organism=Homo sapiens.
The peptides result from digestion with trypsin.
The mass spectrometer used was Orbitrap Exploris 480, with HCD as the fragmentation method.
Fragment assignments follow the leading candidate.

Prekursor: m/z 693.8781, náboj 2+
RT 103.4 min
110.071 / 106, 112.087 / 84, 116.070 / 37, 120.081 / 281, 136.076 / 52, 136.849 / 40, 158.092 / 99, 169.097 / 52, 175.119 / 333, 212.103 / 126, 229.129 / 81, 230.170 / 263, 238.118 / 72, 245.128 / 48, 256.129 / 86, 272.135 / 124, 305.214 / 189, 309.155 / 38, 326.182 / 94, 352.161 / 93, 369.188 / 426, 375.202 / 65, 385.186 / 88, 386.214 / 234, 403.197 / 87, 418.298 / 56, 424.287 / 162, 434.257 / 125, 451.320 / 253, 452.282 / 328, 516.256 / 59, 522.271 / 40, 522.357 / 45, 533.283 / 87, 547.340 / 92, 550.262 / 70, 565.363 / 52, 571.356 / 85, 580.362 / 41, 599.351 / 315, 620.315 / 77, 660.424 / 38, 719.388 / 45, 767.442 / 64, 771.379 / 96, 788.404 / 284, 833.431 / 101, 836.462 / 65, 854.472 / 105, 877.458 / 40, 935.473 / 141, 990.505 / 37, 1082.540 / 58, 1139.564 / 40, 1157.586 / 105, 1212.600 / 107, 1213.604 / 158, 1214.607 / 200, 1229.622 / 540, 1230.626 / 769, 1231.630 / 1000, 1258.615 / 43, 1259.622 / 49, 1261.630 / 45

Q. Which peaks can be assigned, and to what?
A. y1 (175.119) | y3 (386.214) | y4 (533.283) | y5 (620.315) | y7 (788.404) | y8 (935.473) | b1 (452.282) | b2 (599.351) | b4 (767.442) | b5 (854.472) | y1-NH3 (158.092) | y2-NH3 (272.135) | y3-NH3 (369.188) | y4-NH3 (516.256) | y7-NH3 (771.379) | b5-H2O (836.462) | a1 (424.287) | a2 (571.356) | int PAS-H2O (238.118) | int PAS (256.129) | int FPAS (403.197) | imm. R-NH3 (112.087) | imm. F (120.081) | whole tag (305.214)

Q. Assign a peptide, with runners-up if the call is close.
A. [TMTpro]-FFPASFPNR 99%

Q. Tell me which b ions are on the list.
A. b1, b2, b4 and b5.

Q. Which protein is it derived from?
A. Signal peptide peptidase (HM13, Q8TCT9), residues 128 to 136.